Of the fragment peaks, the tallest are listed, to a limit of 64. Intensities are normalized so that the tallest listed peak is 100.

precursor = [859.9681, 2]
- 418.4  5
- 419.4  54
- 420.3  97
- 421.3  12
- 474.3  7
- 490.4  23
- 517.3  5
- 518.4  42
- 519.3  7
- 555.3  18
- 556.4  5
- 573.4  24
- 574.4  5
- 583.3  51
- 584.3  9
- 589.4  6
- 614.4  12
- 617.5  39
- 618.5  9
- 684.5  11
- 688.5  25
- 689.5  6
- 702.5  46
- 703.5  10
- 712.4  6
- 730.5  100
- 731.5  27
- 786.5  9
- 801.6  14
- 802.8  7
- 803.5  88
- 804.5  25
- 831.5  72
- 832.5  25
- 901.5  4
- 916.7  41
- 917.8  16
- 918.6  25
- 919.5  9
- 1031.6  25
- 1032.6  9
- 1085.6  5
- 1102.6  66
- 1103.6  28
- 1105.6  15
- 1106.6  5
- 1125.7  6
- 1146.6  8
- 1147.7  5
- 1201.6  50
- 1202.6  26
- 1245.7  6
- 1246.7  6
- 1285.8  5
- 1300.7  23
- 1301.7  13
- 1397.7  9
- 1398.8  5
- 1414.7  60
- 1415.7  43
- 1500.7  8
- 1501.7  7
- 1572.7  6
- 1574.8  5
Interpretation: (itraq8)-NVVALDTEVANNR
Estimated probability: 0.99
PTMs: an iTRAQ 8-plex tag on the N-terminus | Monoisotopic mass: 1717.9266 Da
Assigned peaks: 474.3 -> y4 | 573.4 -> y5 | 702.5 -> y6 | 803.5 -> y7 | 918.6 -> y8 | 1031.6 -> y9 | 1102.6 -> y10 | 1201.6 -> y11 | 1300.7 -> y12 | 419.4 -> b1 | 518.4 -> b2 | 617.5 -> b3 | 688.5 -> b4 | 801.6 -> b5 | 916.7 -> b6 | 1146.6 -> b8 | 1245.7 -> b9 | 555.3 -> y5-H2O | 684.5 -> y6-H2O | 786.5 -> y7-NH3 | 901.5 -> y8-NH3 | 1085.6 -> y10-NH3 | 490.4 -> a2 | 589.4 -> a3 | 519.3 -> b2 M+1 | 574.4 -> y5 M+1 | 618.5 -> b3 M+1 | 689.5 -> b4 M+1 | 703.5 -> y6 M+1 | 802.8 -> b5 M+1 | 804.5 -> y7 M+1 | 917.8 -> b6 M+1 | 919.5 -> y8 M+1 | 1032.6 -> y9 M+1 | 1103.6 -> y10 M+1 | 1147.7 -> b8 M+1 | 1202.6 -> y11 M+1 | 1246.7 -> b9 M+1 | 1301.7 -> y12 M+1

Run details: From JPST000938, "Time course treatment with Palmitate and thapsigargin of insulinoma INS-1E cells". The analysed material came from Rattus rattus. Recorded for this sample: material: INS-1E insulinoma cells; strain: INS-1E. Protease for the digest: trypsin. MS instrument: LTQ Orbitrap Velos | fragmentation: CID. Fragments were measured at unit resolution, so match them within 0.5 m/z.